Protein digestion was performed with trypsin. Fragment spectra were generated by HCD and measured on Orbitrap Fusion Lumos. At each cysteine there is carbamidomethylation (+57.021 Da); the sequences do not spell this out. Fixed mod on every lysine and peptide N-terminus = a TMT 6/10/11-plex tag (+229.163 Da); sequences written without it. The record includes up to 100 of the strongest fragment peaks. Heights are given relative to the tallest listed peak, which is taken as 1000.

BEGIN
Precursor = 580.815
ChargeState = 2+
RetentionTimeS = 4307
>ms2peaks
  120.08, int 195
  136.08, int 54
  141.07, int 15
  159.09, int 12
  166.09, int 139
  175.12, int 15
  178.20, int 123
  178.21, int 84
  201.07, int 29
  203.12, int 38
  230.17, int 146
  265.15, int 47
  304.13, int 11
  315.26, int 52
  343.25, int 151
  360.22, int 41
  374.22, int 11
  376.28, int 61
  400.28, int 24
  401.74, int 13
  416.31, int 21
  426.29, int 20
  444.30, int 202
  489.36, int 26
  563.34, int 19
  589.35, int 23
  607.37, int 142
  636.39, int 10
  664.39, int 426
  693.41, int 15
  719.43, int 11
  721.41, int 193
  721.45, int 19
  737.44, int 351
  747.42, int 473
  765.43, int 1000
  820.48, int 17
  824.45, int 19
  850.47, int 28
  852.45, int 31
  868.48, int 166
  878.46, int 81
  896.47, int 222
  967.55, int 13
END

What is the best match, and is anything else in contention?
LTYGTMVF
Match confidence: very strong
Not ruled out: none

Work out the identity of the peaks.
[(765.43, "b5"), (747.42, "b5-18"), (664.39, "b4"), (737.44, "a5"), (896.47, "b6"), (444.30, "b2"), (120.08, "Imm-F"), (868.48, "a6"), (343.25, "b1"), (230.17, "intact tag"), (607.37, "b3"), (166.09, "y1"), (878.46, "b6-18"), (136.08, "Imm-Y"), (315.26, "a1"), (265.15, "y2"), (589.35, "b3-18"), (416.31, "a2"), (426.29, "b2-18"), (636.39, "a4")]

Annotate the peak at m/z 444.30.
The peak at m/z 444.30 is assigned to b2, which represents the first 2 residues (LT), charge 1+.

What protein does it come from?
Peroxisomal acyl-coenzyme A oxidase 1 (Acox1, Q9R0H0), residues 273 to 280; the same sequence is also encoded elsewhere (other genes: 2).

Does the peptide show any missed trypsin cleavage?
No site was missed.

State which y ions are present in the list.
y1 and y2.